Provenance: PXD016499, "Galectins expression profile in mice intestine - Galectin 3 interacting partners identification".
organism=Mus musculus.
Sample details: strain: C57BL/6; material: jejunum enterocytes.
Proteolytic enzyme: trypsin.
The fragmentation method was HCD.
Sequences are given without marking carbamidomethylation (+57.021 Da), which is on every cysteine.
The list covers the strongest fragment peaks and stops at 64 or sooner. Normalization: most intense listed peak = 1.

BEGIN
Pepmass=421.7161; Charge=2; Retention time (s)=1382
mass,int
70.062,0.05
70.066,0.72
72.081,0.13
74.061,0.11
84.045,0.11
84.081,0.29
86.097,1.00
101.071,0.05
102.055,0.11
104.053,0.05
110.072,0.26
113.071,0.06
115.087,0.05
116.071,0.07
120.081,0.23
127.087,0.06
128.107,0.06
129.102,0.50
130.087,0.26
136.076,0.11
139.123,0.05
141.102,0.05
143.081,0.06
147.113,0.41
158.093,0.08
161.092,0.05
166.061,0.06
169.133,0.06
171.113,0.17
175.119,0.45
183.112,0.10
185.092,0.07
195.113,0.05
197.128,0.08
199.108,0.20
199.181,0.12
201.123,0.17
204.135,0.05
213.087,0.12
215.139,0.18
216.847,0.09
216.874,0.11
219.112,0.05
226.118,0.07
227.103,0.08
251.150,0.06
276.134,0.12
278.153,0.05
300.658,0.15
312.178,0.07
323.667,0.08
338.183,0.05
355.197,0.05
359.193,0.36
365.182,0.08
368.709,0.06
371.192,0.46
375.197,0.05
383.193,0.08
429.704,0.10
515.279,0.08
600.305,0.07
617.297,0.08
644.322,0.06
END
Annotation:
* 147.113 = y1
* 359.193 = y3
* 515.279 = y5
* 644.322 = y6
* 371.192 = y7^2+
* 199.108 = b2
* 129.102 = y1-18
* 130.087 = y1-17
* 74.061 = a1
* 171.113 = a2
* 383.193 = int(PEGV)
* 70.066 = immonium P
* 72.081 = immonium V
* 84.045 = immonium E-18
* 84.081 = immonium K-17
* 102.055 = immonium E
Possible sequences:
1. TPEGVPDK - secure
Modifications: none
Elemental formula: C36H59N9O14
Share of listed intensity explained: 43%
From protein: Phospholipase B1, membrane-associated (Plb1, Q3TTY0)
Position in protein: 643-650
Precursor neutral mass: 841.418 Da
Residues whose order the peaks leave open: G4-V5, P6-D7